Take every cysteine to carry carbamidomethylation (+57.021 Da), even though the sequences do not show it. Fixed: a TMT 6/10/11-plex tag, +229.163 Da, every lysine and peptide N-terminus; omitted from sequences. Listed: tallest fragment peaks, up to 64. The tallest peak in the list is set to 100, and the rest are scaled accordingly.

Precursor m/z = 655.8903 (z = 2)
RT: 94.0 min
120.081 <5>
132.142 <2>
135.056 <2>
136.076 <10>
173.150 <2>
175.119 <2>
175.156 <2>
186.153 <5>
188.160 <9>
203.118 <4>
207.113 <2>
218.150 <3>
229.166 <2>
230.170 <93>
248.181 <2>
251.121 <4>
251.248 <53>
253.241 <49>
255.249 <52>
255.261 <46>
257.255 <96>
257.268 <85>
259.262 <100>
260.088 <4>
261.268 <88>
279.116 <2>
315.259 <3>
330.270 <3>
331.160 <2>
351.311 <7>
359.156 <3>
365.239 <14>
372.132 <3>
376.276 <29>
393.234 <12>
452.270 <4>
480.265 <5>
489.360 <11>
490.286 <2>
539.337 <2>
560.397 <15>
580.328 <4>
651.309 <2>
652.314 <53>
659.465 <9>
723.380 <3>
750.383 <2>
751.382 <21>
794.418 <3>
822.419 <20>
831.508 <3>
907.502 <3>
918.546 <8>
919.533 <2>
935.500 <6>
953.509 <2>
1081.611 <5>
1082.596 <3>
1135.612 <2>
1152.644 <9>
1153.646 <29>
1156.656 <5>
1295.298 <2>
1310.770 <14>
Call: YSGDVALK, 99%
Mods: only the fixed ones
Chemical formula: C54[13C]8H101N11[15N]2O17
Calculated mass: 1309.7647 Da
Matched intensity: 32%
Bonds covered: 6 of 7
Precursor neutral mass: 1309.766 Da
Stretches of unproven order: G3-D4
Peak assignments: immonium Y 136.076 | tag ion 230.170 | int SGD 260.088 | int SGDV 359.156 | a1 365.239 | y1 376.276 | b1 393.234 | a2 452.270 | b2 480.265 | y2 489.360 | y3 560.397 | b4 652.314 | y4 659.465 | b5 751.382 | b6 822.419 | y6 831.508 | y7 918.546 | b7 935.500 | prec 1310.770

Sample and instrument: The sample comes from Mytilus galloprovincialis. Experimental condition: material: oocytes; multiplexed conditions: seawater control, DMSO 1.5 M, ethylene glycol 1.5 M, each cryoprotectant with flash freezing or monitored slow freezing; fraction: 4. Digestion enzyme: trypsin. Run on LTQ Orbitrap Elite.